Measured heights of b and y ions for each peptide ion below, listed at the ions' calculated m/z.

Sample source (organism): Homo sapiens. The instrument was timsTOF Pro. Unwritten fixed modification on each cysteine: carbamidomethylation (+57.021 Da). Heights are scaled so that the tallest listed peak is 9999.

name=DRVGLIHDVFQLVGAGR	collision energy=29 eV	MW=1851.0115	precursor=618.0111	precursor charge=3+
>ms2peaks
230.14/2008 (y5++)
272.14/1767 (b2)
303.18/3174 (y3)
360.20/3735 (y4)
396.23/4216 (b7++)
428.23/2088 (b4)
453.74/9999 (b8++)
459.27/7831 (y5)
503.28/6142 (b9++)
541.31/4780 (b5)
572.35/8515 (y6)
576.81/2690 (b10++)
599.82/1687 (y11++)
640.84/8070 (b11++)
654.39/3693 (b6)
697.38/4738 (b12++)
700.41/4899 (y7)
712.90/1566 (y13++)
741.41/2169 (y14++)
746.92/1566 (b13++)
775.43/1767 (b14++)
791.45/2450 (b7)
847.48/5180 (y8)
906.48/2208 (b8)
946.55/1927 (y9)
1005.55/1044 (b9)
1061.57/3132 (y10)
1152.62/1526 (b10)
1198.63/1606 (y11)
1280.67/402 (b11)

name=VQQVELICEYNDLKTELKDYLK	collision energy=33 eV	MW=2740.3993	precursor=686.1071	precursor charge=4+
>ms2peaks
228.13/5307 (b2)
260.20/2307 (y2)
356.19/5078 (b3)
423.26/3615 (y3)
455.26/4768 (b4)
505.28/3230 (y8++)
538.29/3615 (y4)
569.33/4384 (y9++)
584.30/5307 (b5)
625.87/769 (y10++)
666.38/9999 (y5)
683.38/6537 (y11++)
697.39/3462 (b6)
740.41/2153 (y12++)
779.47/4768 (y6)
810.47/2461 (b7)
821.94/769 (y13++)
886.46/2922 (y14++)
908.51/1692 (y7)
966.47/5615 (y15++)
970.50/2922 (b8)
1009.56/1615 (y8)
1023.02/5922 (y16++)
1137.65/769 (y9)
1144.08/1692 (y18++)
1250.74/1846 (y10)

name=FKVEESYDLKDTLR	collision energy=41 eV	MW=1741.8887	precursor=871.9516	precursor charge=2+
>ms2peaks
276.17/8207 (b2)
288.20/8061 (y2)
375.24/9550 (b3)
389.25/7460 (y3)
504.28/8505 (y4)
504.28/4030 (b4)
720.36/1791 (b6)
745.46/3581 (y6)
860.48/5224 (y7)
998.45/9106 (b8)
1023.55/9403 (y8)
1110.58/3581 (y9)
1111.53/9999 (b9)
1368.66/5522 (y11)

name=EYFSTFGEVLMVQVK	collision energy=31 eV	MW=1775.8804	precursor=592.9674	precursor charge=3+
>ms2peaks
246.18/5112 (y2)
374.24/4431 (y3)
473.31/3635 (y4)
604.35/4885 (y5)
717.43/9999 (y6)
816.50/5683 (y7)
1002.57/5341 (y9)

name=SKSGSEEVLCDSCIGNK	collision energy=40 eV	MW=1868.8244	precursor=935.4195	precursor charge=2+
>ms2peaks
216.13/9491 (b2)
303.17/8354 (b3)
318.18/7470 (y3)
431.26/8100 (y4)
576.26/1266 (b6)
591.29/9999 (y5)
678.32/1266 (y6)
705.30/3164 (b7)
793.35/4558 (y7)
804.37/5947 (b8)
917.46/6074 (b9)
953.38/5063 (y8)
1066.47/1266 (y9)
1077.49/1393 (b10)
1165.53/5698 (y10)
1192.52/2785 (b11)
1294.58/1645 (y11)
1510.65/2658 (y13)

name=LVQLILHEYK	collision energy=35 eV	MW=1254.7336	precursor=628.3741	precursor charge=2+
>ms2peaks
213.16/2746 (b2)
310.18/3845 (y2)
341.22/6537 (b3)
439.22/3735 (y3)
454.30/4394 (b4)
576.28/9999 (y4)
680.47/1318 (b6)
689.36/7363 (y5)
802.45/5878 (y6)
817.53/3625 (b7)
915.53/4174 (y7)
946.57/3791 (b8)
1043.59/2417 (y8)
1142.66/1428 (y9)

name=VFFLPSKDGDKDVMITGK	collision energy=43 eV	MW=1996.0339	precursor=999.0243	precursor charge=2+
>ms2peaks
247.14/9066 (b2)
305.18/9999 (y3)
394.21/9535 (b3)
418.27/5815 (y4)
507.30/8139 (b4)
549.31/5815 (y5)
934.50/9765 (b8)
991.52/2558 (b9)

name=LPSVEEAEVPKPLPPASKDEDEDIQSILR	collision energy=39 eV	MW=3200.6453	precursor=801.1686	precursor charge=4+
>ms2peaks
211.14/2107 (b2)
288.20/2464 (y2)
298.18/1285 (b3)
308.69/3249 (y5++)
365.23/3571 (y6++)
397.24/1571 (b4)
401.29/2607 (y3)
488.32/3501 (y4)
526.29/1750 (b5)
590.32/2464 (b11++)
616.38/4143 (y5)
638.84/1036 (b12++)
655.33/1107 (b6)
695.38/857 (b13++)
726.37/964 (b7)
729.46/5214 (y6)
730.86/2036 (y12++)
774.38/3034 (y13++)
809.90/964 (y14++)
827.96/821 (b16++)
844.49/1393 (y7)
855.41/4465 (b8)
858.43/3249 (y15++)
871.47/821 (b17++)
906.95/9999 (y16++)
935.52/1786 (b18++)
954.48/1821 (b9)
963.49/1357 (y17++)
973.53/2964 (y8)
1012.02/4321 (y18++)
1051.53/1608 (b10)
1057.55/1608 (b20++)
1076.07/2285 (y19++)
1088.56/2357 (y9)
1124.59/2571 (y20++)
1174.13/2856 (y21++)
1179.63/893 (b11)
1217.60/1000 (y10)
1237.10/2285 (b23++)
1238.65/1643 (y22++)
1276.68/1714 (b12)
1332.63/893 (y11)
1338.69/2071 (y24++)
1389.76/714 (b13)
1401.19/821 (b26++)
1403.21/750 (y25++)

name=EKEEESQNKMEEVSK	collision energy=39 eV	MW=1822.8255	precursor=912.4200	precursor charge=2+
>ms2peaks
258.14/6865 (b2)
333.21/5058 (y3)
387.19/3252 (b3)
462.26/9999 (y4)
516.23/2651 (b4)
591.30/4577 (y5)
645.27/4338 (b5)
732.30/2651 (b6)
860.36/1205 (b7)
1092.54/2409 (y9)
1102.50/1445 (b9)
1362.58/1445 (b11)

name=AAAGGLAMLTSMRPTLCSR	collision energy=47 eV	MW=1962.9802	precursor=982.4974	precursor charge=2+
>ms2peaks
328.16/8266 (b5)
422.18/4267 (y3)
441.25/1333 (b6)
512.28/9999 (b7)
643.32/4799 (b8)
733.37/3867 (y6)
1231.63/9867 (b13)

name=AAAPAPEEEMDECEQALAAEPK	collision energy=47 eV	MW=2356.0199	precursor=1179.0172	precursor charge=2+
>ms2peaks
244.17/5302 (y2)
311.17/6059 (b4)
373.21/833 (y3)
382.21/6664 (b5)
444.25/9999 (y4)
479.26/3635 (b6)
515.28/5078 (y5)
608.30/6440 (b7)
628.37/2273 (y6)
699.40/4621 (y7)
737.35/3105 (b8)
827.46/4167 (y8)
866.39/4167 (b9)
956.50/833 (y9)
997.43/2121 (b10)
1116.54/3940 (y10)
1241.50/3257 (b12)
1245.58/1742 (y11)